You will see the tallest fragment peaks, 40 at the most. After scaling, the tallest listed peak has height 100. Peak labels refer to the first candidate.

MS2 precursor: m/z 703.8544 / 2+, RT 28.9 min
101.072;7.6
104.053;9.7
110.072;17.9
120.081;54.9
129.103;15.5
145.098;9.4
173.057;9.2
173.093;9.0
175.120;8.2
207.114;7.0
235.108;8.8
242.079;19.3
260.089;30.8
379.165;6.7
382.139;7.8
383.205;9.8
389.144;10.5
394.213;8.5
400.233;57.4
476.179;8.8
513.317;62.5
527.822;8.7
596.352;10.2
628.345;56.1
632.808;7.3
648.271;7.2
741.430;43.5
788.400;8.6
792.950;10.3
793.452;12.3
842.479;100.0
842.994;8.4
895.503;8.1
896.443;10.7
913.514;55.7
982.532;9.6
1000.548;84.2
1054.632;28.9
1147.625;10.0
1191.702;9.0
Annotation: Imm-F = 120.081; int AT-28 = 145.098; b(2) = 173.057; int AT = 173.093; y(1) = 175.120; int SF-28 = 207.114; int SF = 235.108; b(3)-18 = 242.079; b(3) = 260.089; int GSFS = 379.165; y(4)-17 = 383.205; b(4)-18 = 389.144; y(4) = 400.233; b(5)-18 = 476.179; y(5) = 513.317; y(6) = 628.345; b(7)-18 = 648.271; y(7) = 741.430; y(8) = 842.479; y(9)-18 = 895.503; y(9) = 913.514; y(10)-18 = 982.532; y(10) = 1000.548; y(11) = 1147.625
Shortlist: {"DGSFSATLDLPAGR": 0.99}
Molecular formula: C60H95N17O22
Calculated monoisotopic mass: 1405.6838 Da
Intensity explained: 79%
Bond coverage: 10 of 13
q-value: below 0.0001
Protein: Glycoside hydrolase (C3Y92_03655, A0A4P6HIM4)
Protein positions: 52-65
Precursor neutral mass: 1405.694 Da
Order taken from the database: D1-G2, P11-G13

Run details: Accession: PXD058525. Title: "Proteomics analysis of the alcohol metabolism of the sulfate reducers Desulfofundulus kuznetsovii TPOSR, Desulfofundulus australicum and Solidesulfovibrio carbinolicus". Label-free proteomics of sulfate-reducing bacteria grown on different alcohols as electron donors, with lactate as a non-alcohol control, to identify the alcohol dehydrogenases and aldehyde oxidoreductases used. Desulfofundulus kuznetsovii TPOSR was grown on methanol, ethanol, propanediols, butanol, pentanol and heptanol, with and without cobalt and vitamin B12. Desulfofundulus australicum and Solidesulfovibrio carbinolicus were grown on methanol, ethanol and lactate, in biological triplicates. Sample details: material: cells; genotype: wild type; treatment: electron donor: ethanol; dose: 20 mM; medium: sulfate basal medium with cobalt and vitamin B12; time: mid-exponential phase. Digest: trypsin. Fragmentation was carried out by HCD, with Orbitrap Exploris 480 as the instrument.